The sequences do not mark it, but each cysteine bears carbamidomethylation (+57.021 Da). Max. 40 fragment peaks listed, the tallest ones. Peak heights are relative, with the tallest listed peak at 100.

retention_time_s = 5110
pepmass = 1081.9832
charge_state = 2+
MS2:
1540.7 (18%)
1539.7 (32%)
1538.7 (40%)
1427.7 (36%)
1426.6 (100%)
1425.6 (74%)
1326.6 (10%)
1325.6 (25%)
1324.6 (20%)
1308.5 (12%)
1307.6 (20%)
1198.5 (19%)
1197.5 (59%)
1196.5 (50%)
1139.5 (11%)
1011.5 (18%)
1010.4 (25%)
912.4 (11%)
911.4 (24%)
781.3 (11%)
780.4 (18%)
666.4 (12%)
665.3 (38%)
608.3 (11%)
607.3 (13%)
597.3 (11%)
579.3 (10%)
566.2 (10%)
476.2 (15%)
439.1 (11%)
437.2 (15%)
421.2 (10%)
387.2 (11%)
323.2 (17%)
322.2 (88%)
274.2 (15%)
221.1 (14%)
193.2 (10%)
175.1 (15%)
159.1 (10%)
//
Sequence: GYMSWITQGEVMDVEDFR (prob. 0.99)
Modifications: none
Molecular formula: C95H139N23O31S2
Calculated mass: 2161.9449 Da
Error: +3.2 ppm
Matched intensity: 64%
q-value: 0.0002
Taxon: Homo sapiens
Measured neutral mass: 2161.952 Da
Ion assignments: 322.2 y2 | 1425.6 y12 | 1196.5 y10 | 1538.7 y13 | 665.3 y5 | 1539.7 y13 M+1 | 1010.4 y8 | 911.4 y7 | 1324.6 y11 | 1307.6 y11-NH3 | 780.4 y6 | 1011.5 y8 M+1 | 437.2 y3 | 175.1 y1 | 221.1 b2 | 607.3 b5-H2O | 666.4 y5 M+1 | 1308.5 y11-NH3 M+1 | 912.4 y7 M+1 | 597.3 a5 | 1139.5 y9 | 781.3 y6 M+1 | 439.1 b4 | 566.2 y4 | 193.2 a2 | 159.1 imm. W | 421.2 b4-H2O

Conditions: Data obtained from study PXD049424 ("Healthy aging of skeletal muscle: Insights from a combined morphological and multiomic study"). Sample from Homo sapiens. Label-free proteomic profiling of healthy human skeletal muscle biopsies from two groups, to describe molecular differences in muscle under physiological conditions. The proteomes of the two groups were compared as part of a combined morphological, transcriptomic and proteomic study. The sample was digested using trypsin. These are HCD spectra acquired on Orbitrap Fusion Lumos. Fragment tolerance: 0.5 m/z.